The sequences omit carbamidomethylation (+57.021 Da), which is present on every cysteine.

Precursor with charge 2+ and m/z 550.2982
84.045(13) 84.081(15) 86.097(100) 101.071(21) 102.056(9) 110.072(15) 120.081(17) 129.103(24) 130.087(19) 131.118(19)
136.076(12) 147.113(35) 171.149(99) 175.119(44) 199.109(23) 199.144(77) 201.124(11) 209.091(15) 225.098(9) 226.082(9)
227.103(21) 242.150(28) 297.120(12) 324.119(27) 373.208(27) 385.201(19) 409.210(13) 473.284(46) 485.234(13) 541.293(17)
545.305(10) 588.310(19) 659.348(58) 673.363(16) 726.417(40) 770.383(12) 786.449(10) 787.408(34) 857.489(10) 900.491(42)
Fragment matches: [(175.12, "y1"), (545.31, "y4"), (673.36, "y5"), (786.45, "y6"), (857.49, "y7"), (225.10, "b2-18"), (226.08, "b2-17"), (297.12, "b3-17"), (101.07, "a1"), (541.29, "precursor-18^2"), (84.05, "immonium E-18"), (86.10, "immonium L/I"), (102.06, "immonium E")]
Best candidate: QNALQQLER
ID confidence: very strong, 99%
Chemical formula: C45H78N16O16; Monoisotopic mass: 1098.5782 Da; Mass error: +3.3 ppm; Bonds covered: 5 of 8; Protein match: t-SNARE coiled-coil homology domain-containing protein (syx-7, O62236)
Likely interfering peptide: VVLQADGQIR, charge 2, m/z 549.82; its peaks: b2 199.14, y4 473.28, y5 588.31, y6 659.35, y7 787.41, y8 900.49

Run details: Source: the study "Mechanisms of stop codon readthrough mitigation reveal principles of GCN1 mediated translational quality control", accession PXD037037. Organisms in this study: Caenorhabditis elegans and Homo sapiens. Digestion enzyme: trypsin. These are HCD spectra acquired on Q Exactive HF.